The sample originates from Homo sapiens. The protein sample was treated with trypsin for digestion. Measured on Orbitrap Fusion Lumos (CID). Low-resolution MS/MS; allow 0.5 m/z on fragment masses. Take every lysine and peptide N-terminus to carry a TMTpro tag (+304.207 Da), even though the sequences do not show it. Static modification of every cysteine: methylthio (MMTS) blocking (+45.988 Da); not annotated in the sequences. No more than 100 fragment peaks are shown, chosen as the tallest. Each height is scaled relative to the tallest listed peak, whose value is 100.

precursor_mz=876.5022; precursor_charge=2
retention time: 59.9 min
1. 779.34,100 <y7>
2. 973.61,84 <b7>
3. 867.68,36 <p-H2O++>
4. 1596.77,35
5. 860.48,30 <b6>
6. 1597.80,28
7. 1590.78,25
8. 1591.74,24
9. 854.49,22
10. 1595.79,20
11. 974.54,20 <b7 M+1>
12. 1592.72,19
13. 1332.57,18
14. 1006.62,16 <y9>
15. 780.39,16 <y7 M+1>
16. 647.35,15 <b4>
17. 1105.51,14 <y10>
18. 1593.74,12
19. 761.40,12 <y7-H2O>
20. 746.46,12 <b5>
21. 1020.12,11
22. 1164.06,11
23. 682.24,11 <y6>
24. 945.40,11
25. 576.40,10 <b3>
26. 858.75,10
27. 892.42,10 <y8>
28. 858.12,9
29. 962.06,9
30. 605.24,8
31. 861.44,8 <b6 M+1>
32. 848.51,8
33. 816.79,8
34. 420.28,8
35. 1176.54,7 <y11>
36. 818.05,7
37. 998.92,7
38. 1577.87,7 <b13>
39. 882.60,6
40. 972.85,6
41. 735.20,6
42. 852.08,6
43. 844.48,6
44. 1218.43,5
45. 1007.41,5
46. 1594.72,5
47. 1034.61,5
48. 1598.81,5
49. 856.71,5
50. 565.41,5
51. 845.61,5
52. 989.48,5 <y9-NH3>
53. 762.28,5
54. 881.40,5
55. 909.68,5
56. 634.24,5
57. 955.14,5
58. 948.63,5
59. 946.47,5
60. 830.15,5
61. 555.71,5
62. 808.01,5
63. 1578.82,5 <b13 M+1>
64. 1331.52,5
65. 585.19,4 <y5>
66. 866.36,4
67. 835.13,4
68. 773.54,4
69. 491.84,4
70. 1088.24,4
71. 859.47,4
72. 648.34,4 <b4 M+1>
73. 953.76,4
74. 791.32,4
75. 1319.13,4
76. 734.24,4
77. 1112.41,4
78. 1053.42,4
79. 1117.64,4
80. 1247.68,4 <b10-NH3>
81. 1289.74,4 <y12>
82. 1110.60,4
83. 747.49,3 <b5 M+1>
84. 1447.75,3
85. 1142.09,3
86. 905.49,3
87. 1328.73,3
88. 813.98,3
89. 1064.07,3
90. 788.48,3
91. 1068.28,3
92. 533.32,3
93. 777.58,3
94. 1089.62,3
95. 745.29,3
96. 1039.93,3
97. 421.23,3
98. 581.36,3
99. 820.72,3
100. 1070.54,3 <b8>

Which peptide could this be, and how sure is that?
GTLAVNIPPPPTDR
Reliability: 99%
Could also be: none in contention

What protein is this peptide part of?
Testis-expressed protein 2 (TEX2, Q8IWB9), residues 1032 to 1045.

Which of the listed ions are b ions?
b3, b4, b5, b6, b7, b8 and b13.

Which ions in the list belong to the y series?
y5, y6, y7, y8, y9, y10, y11 and y12.